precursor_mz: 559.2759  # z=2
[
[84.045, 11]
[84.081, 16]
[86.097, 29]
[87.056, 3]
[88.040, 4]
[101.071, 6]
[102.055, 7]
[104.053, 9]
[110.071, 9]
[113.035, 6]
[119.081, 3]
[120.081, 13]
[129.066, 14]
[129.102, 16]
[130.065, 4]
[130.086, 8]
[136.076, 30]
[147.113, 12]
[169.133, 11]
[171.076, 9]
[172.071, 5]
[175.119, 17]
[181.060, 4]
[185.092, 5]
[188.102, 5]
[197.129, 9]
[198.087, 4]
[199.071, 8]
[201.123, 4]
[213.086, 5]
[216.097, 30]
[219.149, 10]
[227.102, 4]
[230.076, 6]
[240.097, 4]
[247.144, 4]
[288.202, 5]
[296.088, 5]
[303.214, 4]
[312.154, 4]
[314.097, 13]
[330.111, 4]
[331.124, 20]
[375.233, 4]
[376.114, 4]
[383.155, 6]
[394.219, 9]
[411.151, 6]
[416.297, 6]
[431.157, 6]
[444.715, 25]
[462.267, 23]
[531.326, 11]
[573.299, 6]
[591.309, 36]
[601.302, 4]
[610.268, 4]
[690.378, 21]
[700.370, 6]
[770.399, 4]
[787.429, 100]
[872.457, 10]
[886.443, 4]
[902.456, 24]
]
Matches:
  TNDPVESSLR [0.99]
Molecular formula: C45H76N14O19
Theoretical neutral mass: 1116.5411 Da
Mass error: -3.5 ppm
Backbone bonds with an ion: 8 of 9
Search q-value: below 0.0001
Taxon: Mus musculus
Measured neutral mass: 1116.537 Da
Residues whose order the peaks leave open: T1-N2
Peaks accounted for:
y7	787.429
y5	591.309
b2	216.097
imm(L/I)	86.097
y8	902.456
y4	462.267
y6	690.378
b3	331.124
y1	175.119
b3-17	314.097
internal-PV-28	169.133
imm(E-18)	84.045
internal-PV	197.129
y7(2+)	394.219
b2-17	199.071
imm(E)	102.055
b4-17	411.151
internal-ND	230.076
y5-18	573.299
y2	288.202
internal-DP-28	185.092
a2	188.102
internal-DP	213.086
y3	375.233
internal-DPV	312.154
y7-17	770.399
b2-18	198.087
imm(D)	88.040
internal-SL	201.123
imm(N)	87.056

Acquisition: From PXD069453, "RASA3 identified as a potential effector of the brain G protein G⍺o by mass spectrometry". This one is from Mus musculus. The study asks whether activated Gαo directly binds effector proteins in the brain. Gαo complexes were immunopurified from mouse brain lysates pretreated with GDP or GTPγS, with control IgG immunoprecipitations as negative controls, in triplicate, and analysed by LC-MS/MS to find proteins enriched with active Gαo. The sample: material: whole brain lysate immunoprecipitate; treatment: anti-Gαo IP, GTPγS; dose: 100 µM nucleotide; extract: gel plug in-gel tryptic digest. Digestion enzyme: trypsin. These spectra were measured on Q Exactive Plus.